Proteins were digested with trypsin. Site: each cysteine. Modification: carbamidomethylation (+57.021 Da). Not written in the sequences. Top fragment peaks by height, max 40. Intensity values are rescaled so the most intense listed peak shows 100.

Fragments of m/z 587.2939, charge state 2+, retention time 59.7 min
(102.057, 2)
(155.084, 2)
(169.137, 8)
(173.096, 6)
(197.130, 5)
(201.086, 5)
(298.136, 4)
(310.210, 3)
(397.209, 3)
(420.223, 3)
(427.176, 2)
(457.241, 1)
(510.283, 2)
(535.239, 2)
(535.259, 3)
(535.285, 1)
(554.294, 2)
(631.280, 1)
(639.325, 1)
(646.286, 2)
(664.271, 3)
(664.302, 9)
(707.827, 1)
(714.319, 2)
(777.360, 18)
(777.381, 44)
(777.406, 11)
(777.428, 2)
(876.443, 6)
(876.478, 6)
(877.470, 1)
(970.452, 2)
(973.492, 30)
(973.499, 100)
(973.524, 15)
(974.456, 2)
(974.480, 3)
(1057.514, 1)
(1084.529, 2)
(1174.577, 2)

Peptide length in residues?
It contains 10 residues.

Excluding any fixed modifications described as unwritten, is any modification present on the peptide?
No, nothing to report.

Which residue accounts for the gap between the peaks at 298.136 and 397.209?
The spacing of 99.073 matches valine (V), whose residue mass is 99.068.

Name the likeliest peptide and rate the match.
AEPVLEDCLK
Conf.: 0.99

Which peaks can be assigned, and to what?
b2	201.086
b3	298.136
internal PVL	310.210
b4	397.209
y3	420.223
b5	510.283
y4	535.259
b6	639.325
y5-H2O	646.286
y5	664.302
y6	777.381
y7	876.443
y8	973.499
y9-H2O	1084.529

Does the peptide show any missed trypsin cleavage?
No missed cleavages.

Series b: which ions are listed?
b2, b3, b4, b5 and b6.

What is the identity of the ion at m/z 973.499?
m/z 973.499: y8, the last 8 residues (PVLEDCLK), charge 1+.

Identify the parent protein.
Thioredoxin domain-containing protein 17 (D915_004415, A0A4E0RE83), residues 58 to 67.